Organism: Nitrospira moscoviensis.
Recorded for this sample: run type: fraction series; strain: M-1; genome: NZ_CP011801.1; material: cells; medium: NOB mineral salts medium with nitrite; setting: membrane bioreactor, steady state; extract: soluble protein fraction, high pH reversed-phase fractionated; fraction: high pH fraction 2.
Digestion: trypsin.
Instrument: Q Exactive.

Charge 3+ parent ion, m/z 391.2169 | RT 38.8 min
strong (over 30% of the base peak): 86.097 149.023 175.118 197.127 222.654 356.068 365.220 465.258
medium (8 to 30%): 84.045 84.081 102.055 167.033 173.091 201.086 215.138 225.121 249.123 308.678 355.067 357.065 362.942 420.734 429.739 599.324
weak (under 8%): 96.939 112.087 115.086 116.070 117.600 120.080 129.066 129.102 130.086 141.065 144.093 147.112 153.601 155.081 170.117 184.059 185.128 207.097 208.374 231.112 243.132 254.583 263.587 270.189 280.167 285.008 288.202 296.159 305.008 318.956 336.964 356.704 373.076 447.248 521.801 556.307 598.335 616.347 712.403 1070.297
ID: ELAEIGDLRR
Confidence in the match: firm
Modifications: none
Chemical formula: C49H86N16O17
Monoisotopic mass: 1170.6357 Da
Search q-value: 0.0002
Interpreted peaks:
Imm-E-H2O 84.05
Imm-L/I 86.10
a1+ 102.06
Imm-R-NH3 112.09
internal AE-CO 173.09
y1+ 175.12
internal LA 185.13
internal AE 201.09
a2+ 215.14
y3++ 222.65
b2-H2O+ 225.12
b2+ 243.13
internal LR 270.19
y4++ 280.17
b3-H2O+ 296.16
y5++ 308.68
y6-NH3++ 356.70
y6++ 365.22
y7-H2O++ 420.73
y7++ 429.74
y8++ 465.26
y9++ 521.80
y5-H2O+ 598.34
y5-NH3+ 599.32
y5+ 616.35
y6-NH3+ 712.40